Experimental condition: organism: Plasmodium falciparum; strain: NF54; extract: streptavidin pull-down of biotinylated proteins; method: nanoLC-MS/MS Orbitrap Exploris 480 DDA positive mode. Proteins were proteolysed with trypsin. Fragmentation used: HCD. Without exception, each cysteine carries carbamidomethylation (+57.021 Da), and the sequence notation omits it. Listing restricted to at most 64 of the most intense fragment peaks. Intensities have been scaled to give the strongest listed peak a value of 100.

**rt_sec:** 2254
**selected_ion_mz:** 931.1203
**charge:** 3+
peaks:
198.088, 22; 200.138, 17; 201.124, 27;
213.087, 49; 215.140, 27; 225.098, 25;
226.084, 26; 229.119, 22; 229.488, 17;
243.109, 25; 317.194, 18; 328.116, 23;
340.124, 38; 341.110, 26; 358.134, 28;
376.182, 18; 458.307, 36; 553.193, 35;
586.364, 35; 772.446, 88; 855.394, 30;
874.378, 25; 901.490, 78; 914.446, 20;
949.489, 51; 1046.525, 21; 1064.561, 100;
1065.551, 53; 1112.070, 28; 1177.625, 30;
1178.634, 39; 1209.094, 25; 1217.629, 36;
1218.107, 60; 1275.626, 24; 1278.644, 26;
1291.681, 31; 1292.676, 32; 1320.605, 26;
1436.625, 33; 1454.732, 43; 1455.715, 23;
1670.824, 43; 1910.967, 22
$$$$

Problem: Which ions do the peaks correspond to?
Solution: y4 = 458.307; y5 +Q = 586.364; y6 +W = 772.446; y7 +E = 901.490; y8 +Y = 1064.561; y9 +L = 1177.625; y10 +N = 1291.681; y11 +Y = 1454.732; y13 +SE = 1670.824; y20^2 = 1217.629; b2 +QN = 243.109; b3 +D = 358.134; y8-18 = 1046.525; y20-17^2 = 1209.094; b2-18 = 225.098; b2-17 = 226.084; b3-18 = 340.124; b3-17 = 341.110; b5-17 = 553.193; b15-18^2 = 855.394; int. IS = 201.124; int. DP = 213.087; int. LT = 215.140; int. DI = 229.119; int. DPD = 328.116; y9 iso1 = 1178.634; y10 iso1 = 1292.676

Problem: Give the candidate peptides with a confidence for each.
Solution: QNDPDISLTHSEYNLYEWQAVIR - 0.99

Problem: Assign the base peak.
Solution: You are looking at y8 at m/z 1064.561, which corresponds to the last 8 residues (YEWQAVIR), charge 1+.

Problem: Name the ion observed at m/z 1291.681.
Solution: The m/z 1291.681 peak is y10, meaning the last 10 residues (NLYEWQAVIR), charge 1+.

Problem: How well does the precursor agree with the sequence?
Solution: Computed m/z 931.1156, giving +5.1 ppm error.